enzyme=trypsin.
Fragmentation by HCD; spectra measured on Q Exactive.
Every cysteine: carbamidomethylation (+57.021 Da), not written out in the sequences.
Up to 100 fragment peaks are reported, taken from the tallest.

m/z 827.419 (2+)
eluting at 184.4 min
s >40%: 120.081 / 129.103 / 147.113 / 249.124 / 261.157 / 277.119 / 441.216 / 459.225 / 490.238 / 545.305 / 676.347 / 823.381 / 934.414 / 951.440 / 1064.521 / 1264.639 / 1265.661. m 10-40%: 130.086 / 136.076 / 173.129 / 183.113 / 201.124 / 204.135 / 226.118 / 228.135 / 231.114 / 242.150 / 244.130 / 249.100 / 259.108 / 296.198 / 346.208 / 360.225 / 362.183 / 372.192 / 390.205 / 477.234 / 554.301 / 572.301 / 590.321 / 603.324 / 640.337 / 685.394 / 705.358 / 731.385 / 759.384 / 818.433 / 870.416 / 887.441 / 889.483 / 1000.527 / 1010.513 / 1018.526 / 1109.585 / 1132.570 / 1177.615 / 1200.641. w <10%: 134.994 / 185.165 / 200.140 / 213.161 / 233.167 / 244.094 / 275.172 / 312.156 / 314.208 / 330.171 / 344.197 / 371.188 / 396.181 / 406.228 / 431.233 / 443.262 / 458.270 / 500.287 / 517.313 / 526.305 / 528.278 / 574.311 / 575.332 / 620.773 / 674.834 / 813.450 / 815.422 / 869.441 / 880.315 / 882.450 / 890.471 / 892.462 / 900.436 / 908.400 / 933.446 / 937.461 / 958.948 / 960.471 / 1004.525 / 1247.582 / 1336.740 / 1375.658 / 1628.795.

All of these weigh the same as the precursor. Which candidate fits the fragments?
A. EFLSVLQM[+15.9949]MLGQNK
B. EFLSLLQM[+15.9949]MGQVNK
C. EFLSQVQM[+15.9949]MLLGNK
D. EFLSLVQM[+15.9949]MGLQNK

Candidate B, EFLSLLQM[+15.9949]MGQVNK.

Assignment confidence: 0.95
Marked peaks: 1064.521: y9, 120.081: imm F, 277.119: b2, 249.124: a2, 1264.639: y11, 545.305: y5, 951.440: y8, 261.157: y2, 823.381: y7, 129.103: y1-H2O, 934.414: y8-NH3, 459.225: b4-H2O, 676.347: y6, 147.113: y1, 1000.527: y9-CH4SO, 1200.641: y11-CH4SO, 887.441: y8-CH4SO, 360.225: y3, 1177.615: y10, 201.124: internal-LS, 183.113: internal-LS-H2O, 242.150: internal-LQ, 477.234: b4, 390.205: b3, 244.130: y2-NH3, 590.321: b5, 130.086: y1-NH3, 259.108: b2-H2O, 173.129: internal-LS-CO, 685.394: b6-H2O, 372.192: b3-H2O, 228.135: internal-QV, 296.198: internal-LSL-H2O, 759.384: y7-CH4SO, 813.450: b7-H2O, 314.208: internal-LSL, 200.140: internal-QV-CO, 528.278: y5-NH3